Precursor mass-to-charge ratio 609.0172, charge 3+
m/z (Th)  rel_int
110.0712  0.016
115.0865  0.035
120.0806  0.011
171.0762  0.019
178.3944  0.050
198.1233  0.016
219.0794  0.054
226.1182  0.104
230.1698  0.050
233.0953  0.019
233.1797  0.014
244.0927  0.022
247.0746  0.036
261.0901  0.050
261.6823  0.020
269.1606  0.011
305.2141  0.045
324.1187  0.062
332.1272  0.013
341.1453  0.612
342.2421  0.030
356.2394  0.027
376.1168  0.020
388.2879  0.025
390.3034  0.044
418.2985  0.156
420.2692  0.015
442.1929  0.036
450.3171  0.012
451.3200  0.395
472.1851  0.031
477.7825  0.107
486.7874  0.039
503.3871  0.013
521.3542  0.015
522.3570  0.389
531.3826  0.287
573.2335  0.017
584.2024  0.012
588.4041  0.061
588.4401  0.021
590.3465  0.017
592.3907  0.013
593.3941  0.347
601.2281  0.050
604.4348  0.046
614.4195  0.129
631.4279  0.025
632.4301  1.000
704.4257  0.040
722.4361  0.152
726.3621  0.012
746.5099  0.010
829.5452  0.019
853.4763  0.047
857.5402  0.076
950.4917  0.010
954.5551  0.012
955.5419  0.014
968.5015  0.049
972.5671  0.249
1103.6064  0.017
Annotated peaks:
  451.3200 y1 +K(+304.21)
  522.3570 y2 +A
  261.6823 y2++
  593.3941 y3 +A
  722.4361 y4 +E
  853.4763 y5 +M
  968.5015 y6 +D
  418.2985 b1 +(+304.21)-L
  531.3826 b2 +L
  632.4301 b3 +T
  857.5402 b5 +PQ
  972.5671 b6 +D
  1103.6064 b7 +M
  704.4257 y4-H2O
  950.4917 y6-H2O
  614.4195 b3-H2O
  954.5551 b6-H2O
  955.5419 b6-NH3
  390.3034 a1
  503.3871 a2
  604.4348 a3
  829.5452 a5
  198.1233 int. PQ-CO
  219.0794 int. DM-CO
  226.1182 int. PQ
  233.0953 int. ME-CO
  244.0927 int. QD
  247.0746 int. DM
  261.0901 int. ME
  332.1272 int. MEA
  341.1453 int. PQD
  376.1168 int. DME
  442.1929 int. TPQD
  472.1851 int. PQDM
  601.2281 int. PQDME
  305.2141 tag ion
Possible peptides: {"(+304.21)-LLTPQDMEAAK(+304.21)": "99%"}
Chemical formula: C68[13C]14H139N15[15N]4O24S; Monoisotopic mass: 1824.0312 Da; Mass error: -0.8 ppm; Matched intensity: 86%; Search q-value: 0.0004; Species: Saccharomyces cerevisiae; Residues whose order the peaks leave open: P4-Q5

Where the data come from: The material is from Saccharomyces cerevisiae. The study profiles proteome and phosphoproteome changes during S-phase progression and mitotic arrest in budding yeast. Triplicate cultures were synchronized in G1 with alpha factor and released into fresh medium (harvested at 30 and 40 min, early and late S-phase) or into nocodazole (harvested at 90 min, mitotic arrest). Samples were multiplexed with TMT isobaric tags. Sample conditions: strain: W303; material: cells; genotype: wild type; medium: YEPD (yeast extract, peptone, glucose); method: TMT isobaric labelling. Proteins were subjected to digestion with trypsin. Fragmentation was carried out by HCD.